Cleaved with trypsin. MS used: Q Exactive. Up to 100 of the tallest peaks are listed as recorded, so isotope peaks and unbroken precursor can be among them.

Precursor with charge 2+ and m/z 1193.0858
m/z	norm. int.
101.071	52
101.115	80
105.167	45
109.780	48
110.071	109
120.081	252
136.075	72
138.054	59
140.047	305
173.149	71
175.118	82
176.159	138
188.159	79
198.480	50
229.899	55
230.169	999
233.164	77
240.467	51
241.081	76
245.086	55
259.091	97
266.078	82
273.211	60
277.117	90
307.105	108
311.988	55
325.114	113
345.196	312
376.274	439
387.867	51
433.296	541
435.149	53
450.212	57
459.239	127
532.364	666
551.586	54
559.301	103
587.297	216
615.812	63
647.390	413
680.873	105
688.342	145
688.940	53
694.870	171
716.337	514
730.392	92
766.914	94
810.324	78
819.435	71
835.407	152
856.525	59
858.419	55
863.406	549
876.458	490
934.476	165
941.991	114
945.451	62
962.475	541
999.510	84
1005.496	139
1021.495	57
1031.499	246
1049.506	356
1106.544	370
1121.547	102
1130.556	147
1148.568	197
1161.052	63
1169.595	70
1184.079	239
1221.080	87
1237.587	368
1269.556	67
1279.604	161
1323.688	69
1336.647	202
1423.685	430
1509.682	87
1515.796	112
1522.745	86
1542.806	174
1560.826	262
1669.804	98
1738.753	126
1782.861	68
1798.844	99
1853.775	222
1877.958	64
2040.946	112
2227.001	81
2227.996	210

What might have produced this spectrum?
(tmt)-N(deam)GGQEFVSVMTEGGDDVGK(tmt)
Probability: 0.99
Not ruled out: none

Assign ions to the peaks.
101.071 (immonium Q) | 120.081 (immonium F) | 230.169 (whole tag) | 277.117 (int EF) | 345.196 (b1) | 376.274 (y1) | 433.296 (y2) | 459.239 (b3) | 532.364 (y3) | 559.301 (a4) | 587.297 (b4) | 647.390 (y4) | 688.342 (a5) | 716.337 (b5) | 819.435 (y6) | 835.407 (y14++) | 863.406 (b6) | 876.458 (y7) | 934.476 (a7) | 945.451 (b7-NH3) | 962.475 (b7) | 1005.496 (y8) | 1031.499 (b8-H2O) | 1049.506 (b8) | 1106.544 (y9) | 1130.556 (b9-H2O) | 1148.568 (b9) | 1184.079 (precursor-H2O++) | 1237.587 (y10) | 1279.604 (b10) | 1336.647 (y11) | 1423.685 (y12) | 1509.682 (b12) | 1522.745 (y13) | 1669.804 (y14) | 1738.753 (b15) | 1798.844 (y15) | 1853.775 (b16) | 2040.946 (y18)

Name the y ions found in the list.
y1, y2, y3, y4, y6, y7, y8, y9, y10, y11, y12, y13, y14, y15 and y18.

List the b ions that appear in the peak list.
b1, b3, b4, b5, b6, b7, b8, b9, b10, b12, b15 and b16.